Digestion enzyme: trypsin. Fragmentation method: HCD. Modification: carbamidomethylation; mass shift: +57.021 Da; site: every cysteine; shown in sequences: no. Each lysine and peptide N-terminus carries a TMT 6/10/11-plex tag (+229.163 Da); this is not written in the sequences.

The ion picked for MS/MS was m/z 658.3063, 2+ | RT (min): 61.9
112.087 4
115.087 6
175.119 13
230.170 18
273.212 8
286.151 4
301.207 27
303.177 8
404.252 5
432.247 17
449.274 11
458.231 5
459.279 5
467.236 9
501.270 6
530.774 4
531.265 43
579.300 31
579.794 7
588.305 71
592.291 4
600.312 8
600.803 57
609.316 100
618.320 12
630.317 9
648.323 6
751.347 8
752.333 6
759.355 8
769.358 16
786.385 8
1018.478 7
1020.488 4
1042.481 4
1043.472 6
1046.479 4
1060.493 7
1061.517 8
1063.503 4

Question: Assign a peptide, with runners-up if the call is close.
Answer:
  AMS[Phospho]EERQR (secure)

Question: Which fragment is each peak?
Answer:
609.32,p-H3PO4^2
301.21,b1
230.17,whole tag
432.25,b2
175.12,y1
630.32,b4-H3PO4
273.21,a1
786.39,y6-H3PO4
759.36,b5-H3PO4
303.18,y2
501.27,b3-H3PO4
404.25,a2
458.23,b6-H3PO4^2
459.28,y3
286.15,y2-NH3
112.09,imm R-NH3

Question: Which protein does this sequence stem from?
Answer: WW domain-containing protein (CHLRE_06g278234v5, A0A2K3DP80), residues 614 to 621.

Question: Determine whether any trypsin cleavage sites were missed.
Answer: 1 found, after R6.